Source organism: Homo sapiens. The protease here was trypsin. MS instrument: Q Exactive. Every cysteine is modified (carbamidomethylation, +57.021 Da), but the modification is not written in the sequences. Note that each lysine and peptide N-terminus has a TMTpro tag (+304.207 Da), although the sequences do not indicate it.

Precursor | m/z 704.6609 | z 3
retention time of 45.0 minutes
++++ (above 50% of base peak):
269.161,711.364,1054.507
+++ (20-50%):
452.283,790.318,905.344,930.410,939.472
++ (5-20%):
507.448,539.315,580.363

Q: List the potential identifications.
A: FSGDLDDQTCREDLH - very strong, 99%

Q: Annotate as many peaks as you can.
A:
269.161 y2
930.410 y7
452.283 b1
539.315 b2
711.364 b4
939.472 b6
1054.507 b7

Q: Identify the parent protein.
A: Lupus La protein (SSB, P05455), residues 236 to 250.

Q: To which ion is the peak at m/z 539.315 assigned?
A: Peak m/z 539.315 -> b2: the first 2 residues (FS), charge 1+.

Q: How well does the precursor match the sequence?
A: Compared with the calculated m/z (704.6590), the error amounts to +2.8 ppm.

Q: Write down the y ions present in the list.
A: y2 and y7.